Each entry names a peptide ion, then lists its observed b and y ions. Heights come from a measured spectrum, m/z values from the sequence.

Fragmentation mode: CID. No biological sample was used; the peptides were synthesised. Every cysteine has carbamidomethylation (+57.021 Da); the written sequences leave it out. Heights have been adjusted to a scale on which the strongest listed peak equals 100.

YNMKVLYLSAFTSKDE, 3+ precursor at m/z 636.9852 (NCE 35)
196.095 1 y3²⁺
239.611 1 y4²⁺
263.087 9 y2
269.128 1 b4²⁺
278.114 2 b2
290.135 1 y5²⁺
363.669 4 y6²⁺
375.204 1 b6²⁺
391.182 15 y3
399.187 8 y7²⁺
409.154 2 b3
442.703 6 y8²⁺
456.736 3 b7²⁺
478.214 24 y4
499.245 9 y9²⁺
513.278 16 b8²⁺
537.249 5 b4
556.794 13 b9²⁺
579.262 37 y5
592.313 23 b10²⁺
637.319 1 y11²⁺
665.847 26 b11²⁺
716.371 33 b12²⁺
726.330 57 y6
749.401 9 b6
750.901 13 y13²⁺
759.887 17 b13²⁺
797.368 10 y7
816.421 10 y14²⁺
823.934 83 b14²⁺
873.443 3 y15²⁺
881.448 100 b15²⁺
884.400 11 y8
912.465 9 b7
997.484 4 y9
1025.549 15 b8
1112.581 2 b9
1160.547 1 y10
1183.618 5 b10
1330.686 1 b11
1431.734 1 b12
1518.766 1 b13

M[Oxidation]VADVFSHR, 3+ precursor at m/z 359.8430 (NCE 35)
156.593 2 y2²⁺
175.119 4 y1
200.109 7 y3²⁺
247.111 10 b2
273.643 18 y4²⁺
312.178 5 y2
318.148 4 b3
323.177 57 y5²⁺
380.690 10 y6²⁺
399.210 21 y3
416.209 100 y7²⁺
433.175 10 b4
452.205 1 b8²⁺
465.743 12 y8²⁺
532.244 9 b5
546.278 5 y4
645.347 1 y5
679.312 1 b6
760.374 1 y6
766.344 1 b7

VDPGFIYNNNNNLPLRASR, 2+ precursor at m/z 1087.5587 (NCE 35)
333.188 1 y3
369.177 1 b4
489.289 1 y4
516.245 1 b5
602.373 1 y5
629.329 1 b6
634.845 1 y11²⁺
691.866 1 y12²⁺
699.426 1 y6
773.398 1 y13²⁺
792.393 1 b7
812.510 1 y7
829.940 1 y14²⁺
903.474 1 y15²⁺
906.436 1 b8
921.468 1 b16²⁺
926.553 1 y8
931.985 1 y16²⁺
956.987 1 b17²⁺
980.511 100 y17²⁺
1000.503 1 b18²⁺
1038.025 1 y18²⁺
1040.596 1 y9
1134.521 1 b10
1154.639 1 y10
1248.564 1 b11
1268.682 1 y11
1362.607 1 b12
1382.725 1 y12
1475.691 1 b13
1685.828 1 b15
1960.015 1 y17

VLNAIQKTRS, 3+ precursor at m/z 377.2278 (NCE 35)
182.103 1 y3²⁺
213.160 7 b2
246.150 1 y4²⁺
262.151 1 y2
310.180 1 y5²⁺
327.203 1 b3
363.199 1 y3
366.722 1 y6²⁺
384.242 1 b7²⁺
398.240 1 b4
402.240 3 y7²⁺
434.766 1 b8²⁺
459.262 100 y8²⁺
491.294 1 y4
511.324 1 b5
512.817 1 b9²⁺
515.804 37 y9²⁺
619.352 1 y5
639.382 1 b6
732.436 1 y6
767.477 1 b7
803.473 1 y7

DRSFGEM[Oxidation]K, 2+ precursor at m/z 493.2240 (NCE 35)
147.113 5 y1
272.135 7 b2
282.132 1 b5²⁺
294.148 29 y2
314.144 4 y5²⁺
359.167 7 b3
420.171 12 b7²⁺
423.191 3 y3
435.711 100 y7²⁺
480.212 9 y4
506.236 3 b4
563.257 9 b5
627.281 4 y5
692.300 65 b6
714.313 6 y6
839.335 28 b7
870.414 1 y7